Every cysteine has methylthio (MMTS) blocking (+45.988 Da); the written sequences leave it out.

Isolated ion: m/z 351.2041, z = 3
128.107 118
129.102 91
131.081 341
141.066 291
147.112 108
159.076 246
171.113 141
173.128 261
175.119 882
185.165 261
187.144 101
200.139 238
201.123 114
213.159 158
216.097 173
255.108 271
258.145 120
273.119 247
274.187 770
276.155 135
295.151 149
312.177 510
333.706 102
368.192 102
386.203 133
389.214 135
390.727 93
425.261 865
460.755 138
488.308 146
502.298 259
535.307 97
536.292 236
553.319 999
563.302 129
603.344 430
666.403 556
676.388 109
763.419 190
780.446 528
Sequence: IGTNLQLHR
Confidence in the match: 99%
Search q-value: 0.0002; Measured neutral mass: 1050.590 Da; Residues the ladder does not order: I1-G2
Labelled peaks:
- 131.08: int. GT-CO
- 141.07: int. GT-H2O
- 159.08: int. GT
- 171.11: b2
- 175.12: y1
- 216.10: int. TN
- 255.11: int. GTN-H2O
- 273.12: int. GTN
- 295.15: y2-NH3
- 312.18: y2
- 333.71: y5 2+
- 368.19: b4-H2O
- 386.20: b4
- 390.73: y6 2+
- 425.26: y3
- 460.76: y8-H2O 2+
- 535.31: y4-H2O
- 536.29: y4-NH3
- 553.32: y4
- 666.40: y5
- 763.42: y6-NH3
- 780.45: y6

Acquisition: Source organism: Marchantia polymorpha. The proteins were cleaved with trypsin. Acquisition details: instrument Orbitrap Exploris 480, fragmentation HCD.